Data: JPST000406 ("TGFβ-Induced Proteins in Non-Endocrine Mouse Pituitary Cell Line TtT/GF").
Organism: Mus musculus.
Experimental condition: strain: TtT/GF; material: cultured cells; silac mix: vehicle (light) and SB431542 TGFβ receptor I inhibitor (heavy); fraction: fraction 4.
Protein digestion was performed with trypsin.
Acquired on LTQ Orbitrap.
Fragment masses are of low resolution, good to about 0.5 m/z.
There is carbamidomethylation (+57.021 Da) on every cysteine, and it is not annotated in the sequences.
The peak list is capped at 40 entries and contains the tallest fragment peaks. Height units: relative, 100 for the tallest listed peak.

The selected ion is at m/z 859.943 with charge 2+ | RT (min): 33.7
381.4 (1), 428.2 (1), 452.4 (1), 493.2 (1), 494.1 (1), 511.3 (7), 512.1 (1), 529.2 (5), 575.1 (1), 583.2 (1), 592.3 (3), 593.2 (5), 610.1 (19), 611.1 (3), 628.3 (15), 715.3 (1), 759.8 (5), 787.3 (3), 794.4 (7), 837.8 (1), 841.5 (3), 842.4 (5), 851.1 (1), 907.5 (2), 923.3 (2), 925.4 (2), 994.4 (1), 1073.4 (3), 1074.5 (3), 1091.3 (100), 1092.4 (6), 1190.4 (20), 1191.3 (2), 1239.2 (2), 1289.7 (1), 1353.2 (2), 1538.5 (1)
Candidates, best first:
1) TVTQVVPAEGQENGQR[Label:13C(6)] [99%]
Elemental formula: C64[13C]6H117N23O27 | Calculated mass: 1717.8691 Da | Matched intensity: 80% | Cleavages seen: 5 of 15 | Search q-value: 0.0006 | Taxon: Mus musculus | Residues the ladder does not order: T1-V2, T3-V5, P7-A8, G10-R16
Fragment annotation:
- 511.3: b5-H2O
- 529.2: b5
- 592.3: y5-NH3
- 610.1: b6-H2O
- 628.3: b6
- 759.8: y14++
- 794.4: y7
- 923.3: y8
- 925.4: b9
- 1073.4: y10-H2O
- 1074.5: y10-NH3
- 1091.3: y10
- 1190.4: y11
- 1191.3: y11 iso1